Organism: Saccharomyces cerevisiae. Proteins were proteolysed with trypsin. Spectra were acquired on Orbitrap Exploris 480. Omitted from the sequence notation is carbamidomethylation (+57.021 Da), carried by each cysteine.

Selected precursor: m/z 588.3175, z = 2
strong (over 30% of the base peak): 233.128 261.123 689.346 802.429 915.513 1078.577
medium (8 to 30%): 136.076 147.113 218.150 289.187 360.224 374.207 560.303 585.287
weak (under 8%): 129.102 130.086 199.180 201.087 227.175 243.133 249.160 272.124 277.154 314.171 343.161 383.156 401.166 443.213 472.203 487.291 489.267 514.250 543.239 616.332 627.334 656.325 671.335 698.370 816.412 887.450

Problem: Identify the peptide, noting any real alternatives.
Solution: PYILEAEAAAK
Posterior probability: 99%
Next best: none close

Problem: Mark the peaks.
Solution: 129.10 y1-H2O; 130.09 y1-NH3; 136.08 immonium Y; 147.11 y1; 199.18 internal IL-CO; 201.09 internal EA; 218.15 y2; 227.18 internal IL; 233.13 a2; 243.13 internal LE; 249.16 internal YI-CO; 261.12 b2; 272.12 internal AEA; 277.15 internal YI; 289.19 y3; 314.17 internal LEA; 343.16 internal AEAA; 360.22 y4; 374.21 b3; 401.17 internal EAEA; 443.21 internal LEAE; 487.29 b4; 489.27 y5; 560.30 y6; 616.33 b5; 671.34 y7-H2O; 689.35 y7; 802.43 y8; 816.41 b7; 887.45 b8; 915.51 y9; 1078.58 y10

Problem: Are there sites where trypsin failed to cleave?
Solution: No missed sites.

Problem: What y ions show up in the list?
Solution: y1, y2, y3, y4, y5, y6, y7, y8, y9 and y10.